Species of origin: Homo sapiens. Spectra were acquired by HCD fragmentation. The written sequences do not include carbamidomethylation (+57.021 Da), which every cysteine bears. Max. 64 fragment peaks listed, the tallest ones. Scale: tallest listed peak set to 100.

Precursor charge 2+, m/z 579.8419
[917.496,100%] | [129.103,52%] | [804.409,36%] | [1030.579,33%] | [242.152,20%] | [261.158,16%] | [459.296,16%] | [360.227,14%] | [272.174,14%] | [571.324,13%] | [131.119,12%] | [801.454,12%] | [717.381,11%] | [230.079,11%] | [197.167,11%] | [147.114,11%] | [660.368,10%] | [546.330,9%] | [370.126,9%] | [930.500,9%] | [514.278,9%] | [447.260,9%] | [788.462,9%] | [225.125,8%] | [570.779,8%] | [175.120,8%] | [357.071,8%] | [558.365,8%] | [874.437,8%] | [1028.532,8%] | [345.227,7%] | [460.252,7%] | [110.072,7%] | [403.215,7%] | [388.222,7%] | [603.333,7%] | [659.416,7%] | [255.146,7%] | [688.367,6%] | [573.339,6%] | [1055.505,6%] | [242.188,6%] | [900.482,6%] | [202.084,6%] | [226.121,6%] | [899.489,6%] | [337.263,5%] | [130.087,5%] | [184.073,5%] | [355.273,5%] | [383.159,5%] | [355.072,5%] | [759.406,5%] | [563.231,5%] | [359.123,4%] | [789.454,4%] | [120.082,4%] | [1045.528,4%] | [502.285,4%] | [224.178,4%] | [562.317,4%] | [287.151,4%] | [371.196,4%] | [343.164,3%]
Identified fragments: 917.496 -> y8 | 804.409 -> y7 | 1030.579 -> y9 | 272.174 -> y2 | 571.324 -> prec-17^2 | 717.381 -> y6 | 175.120 -> y1 | 403.215 -> y3 | 603.333 -> y5 | 255.146 -> y2-17 | 242.188 -> b2 | 899.489 -> y8-18 | 337.263 -> b3-18 | 355.273 -> b3 | 502.285 -> y4 | 224.178 -> b2-18
ID: KLLSNTVMPR, 99%
Mods: none
Monoisotopic mass: 1157.6591 Da
Intensity explained: 39%
Protein's organism: Homo sapiens
Observed mass: 1157.669 Da